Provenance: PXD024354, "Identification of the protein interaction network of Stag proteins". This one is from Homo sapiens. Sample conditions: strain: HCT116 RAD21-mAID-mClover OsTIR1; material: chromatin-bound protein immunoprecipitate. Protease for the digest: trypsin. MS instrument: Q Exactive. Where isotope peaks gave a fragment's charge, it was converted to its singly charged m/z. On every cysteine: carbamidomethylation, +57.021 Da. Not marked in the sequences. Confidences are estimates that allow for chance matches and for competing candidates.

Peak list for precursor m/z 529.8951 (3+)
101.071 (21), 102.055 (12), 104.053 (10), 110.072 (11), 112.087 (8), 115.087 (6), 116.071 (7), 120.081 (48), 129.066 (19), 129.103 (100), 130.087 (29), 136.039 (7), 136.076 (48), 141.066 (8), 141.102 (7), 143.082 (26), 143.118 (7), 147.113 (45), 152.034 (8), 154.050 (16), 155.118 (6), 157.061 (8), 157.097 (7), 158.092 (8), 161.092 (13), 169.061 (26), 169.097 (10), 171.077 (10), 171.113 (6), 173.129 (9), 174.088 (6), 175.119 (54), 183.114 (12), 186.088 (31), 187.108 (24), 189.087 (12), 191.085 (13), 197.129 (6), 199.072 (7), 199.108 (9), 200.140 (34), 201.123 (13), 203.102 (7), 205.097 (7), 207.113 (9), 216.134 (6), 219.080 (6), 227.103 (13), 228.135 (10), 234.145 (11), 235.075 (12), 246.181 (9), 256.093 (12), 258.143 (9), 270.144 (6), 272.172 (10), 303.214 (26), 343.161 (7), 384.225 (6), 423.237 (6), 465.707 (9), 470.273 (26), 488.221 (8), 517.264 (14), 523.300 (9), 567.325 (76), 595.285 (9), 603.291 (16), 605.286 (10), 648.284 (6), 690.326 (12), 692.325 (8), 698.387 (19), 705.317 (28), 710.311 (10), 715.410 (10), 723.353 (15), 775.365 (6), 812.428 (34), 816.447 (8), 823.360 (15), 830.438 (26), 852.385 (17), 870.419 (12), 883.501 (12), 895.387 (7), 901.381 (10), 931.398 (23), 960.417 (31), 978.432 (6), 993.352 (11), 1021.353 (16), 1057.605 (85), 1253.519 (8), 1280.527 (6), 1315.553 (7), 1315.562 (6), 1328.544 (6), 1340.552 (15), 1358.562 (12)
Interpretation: GQSPAGDGSPEPPTPR, carrying a calcium ion in place of two protons (+37.947 Da) at an undetermined site
Estimated confidence: 0.40
Precursor neutral mass: 1586.663 Da
Fragment ions:
* 175.12 = y1 +R
* 272.17 = y2 +P
* 470.27 = y4 +PT
* 567.33 = y5 +P
* 488.22 = y9(2+)
* 1315.56 = y13
* 186.09 = b2 +GQ
* 1021.35 = b11
* 901.38 = y8-NH3
* 169.06 = b2-NH3
* 256.09 = b3-NH3
* 158.09 = a2
* 101.07 = immonium Q
* 112.09 = immonium R-NH3